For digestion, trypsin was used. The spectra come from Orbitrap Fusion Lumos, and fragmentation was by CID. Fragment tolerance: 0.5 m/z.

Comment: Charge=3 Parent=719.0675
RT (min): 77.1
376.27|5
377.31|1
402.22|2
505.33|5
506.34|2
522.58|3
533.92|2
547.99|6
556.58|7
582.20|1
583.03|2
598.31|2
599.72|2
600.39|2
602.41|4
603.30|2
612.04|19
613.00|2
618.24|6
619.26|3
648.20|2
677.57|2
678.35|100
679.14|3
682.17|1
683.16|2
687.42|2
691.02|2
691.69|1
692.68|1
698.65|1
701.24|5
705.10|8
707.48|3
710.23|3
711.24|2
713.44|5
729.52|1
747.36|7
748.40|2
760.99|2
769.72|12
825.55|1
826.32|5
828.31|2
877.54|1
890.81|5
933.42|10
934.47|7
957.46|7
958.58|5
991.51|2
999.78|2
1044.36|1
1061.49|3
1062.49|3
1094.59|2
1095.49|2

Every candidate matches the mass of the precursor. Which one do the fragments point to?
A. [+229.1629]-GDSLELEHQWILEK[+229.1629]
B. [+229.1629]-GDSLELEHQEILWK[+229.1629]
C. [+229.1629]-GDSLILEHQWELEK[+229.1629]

Candidate C.

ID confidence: 0.99
Peak identities: y1 at 376.27, y1 isotope at 377.31, y2 at 505.33, y2 isotope at 506.34, y7++ at 599.72, b4 at 602.41, b4 isotope at 603.30, b9++ at 612.04, y3 at 618.24, y3 isotope at 619.26, b10++ at 705.10, y4 at 747.36, y4 isotope at 748.40, b11++ at 769.72, y5 at 933.42, y5 isotope at 934.47, b7 at 957.46, b7 isotope at 958.58, y6 at 1061.49